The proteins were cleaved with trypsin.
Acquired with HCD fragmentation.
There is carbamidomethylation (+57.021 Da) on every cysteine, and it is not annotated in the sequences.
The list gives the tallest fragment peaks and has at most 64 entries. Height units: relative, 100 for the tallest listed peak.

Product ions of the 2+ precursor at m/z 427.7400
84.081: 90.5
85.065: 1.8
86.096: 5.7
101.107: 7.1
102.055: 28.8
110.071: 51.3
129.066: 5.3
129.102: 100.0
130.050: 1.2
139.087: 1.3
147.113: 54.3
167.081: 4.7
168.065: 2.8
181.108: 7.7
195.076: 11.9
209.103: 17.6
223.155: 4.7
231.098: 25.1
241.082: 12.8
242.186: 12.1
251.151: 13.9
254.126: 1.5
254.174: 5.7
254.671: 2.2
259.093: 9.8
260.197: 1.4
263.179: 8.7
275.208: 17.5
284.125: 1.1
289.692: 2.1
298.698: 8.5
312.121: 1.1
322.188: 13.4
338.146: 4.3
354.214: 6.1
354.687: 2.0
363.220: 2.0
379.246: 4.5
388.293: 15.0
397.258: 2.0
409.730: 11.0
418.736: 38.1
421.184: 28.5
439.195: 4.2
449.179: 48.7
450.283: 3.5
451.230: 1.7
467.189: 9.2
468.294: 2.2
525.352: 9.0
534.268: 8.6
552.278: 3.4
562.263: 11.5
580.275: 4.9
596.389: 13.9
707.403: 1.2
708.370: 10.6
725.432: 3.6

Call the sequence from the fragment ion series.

The precursor appears at m/z 427.7400 with charge 2+; its neutral mass is 853.465 Da.

y fragments, read from the C-terminus, starting with one water and one proton (19.018):
y1 147.113: +128.095 = K
y2 275.208: +128.095 = K
y3 388.293: +113.085 = L/I
y4 525.352: +137.059 = H
y5 596.389: +71.037 = A
y6 725.432: +129.043 = E
The whole peptide (MH+) lies 129.04 above the last y ion, matching E

b ions read from the N-terminal end; the starting point is a proton (1.007):
b2 259.093: +258.086 = possibly E + E
b4 467.189: +208.096 = a gap, perhaps A + H
b5 580.275: +113.086 = L/I
b6 708.370: +128.095 = K
From: last b ion; to: whole peptide (MH+ - H2O); difference: 128.09 = K

The matched peptide reads EEAHLKK and has a calculated mass of 853.466 Da. Caveat: nothing in these steps tells L from I.

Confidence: 0.99
Peak assignments:
  147.113 y1 +K
  275.208 y2 +K
  388.293 y3 +L
  525.352 y4 +H
  263.179 y4²⁺
  596.389 y5 +A
  298.698 y5²⁺
  725.432 y6 +E
  363.220 y6²⁺
  259.093 b2 +EE
  467.189 b4 +AH
  580.275 b5 +L
  708.370 b6 +K
  354.687 b6²⁺
  129.102 y1-H2O
  354.214 y6-H2O²⁺
  241.082 b2-H2O
  312.121 b3-H2O
  449.179 b4-H2O
  562.263 b5-H2O
  102.055 a1
  231.098 a2
  439.195 a4
  552.278 a5
  418.736 parent-H2O²⁺
  181.108 internal AH-CO
  209.103 internal AH
  223.155 internal HL-CO
  242.186 internal LK
  251.151 internal HL
  322.188 internal AHL
  338.146 internal EAH
  379.246 internal HLK
  450.283 internal AHLK
  451.230 internal EAHL
  84.081 imm K-NH3
  86.096 imm L/I
  101.107 imm K
  110.071 imm H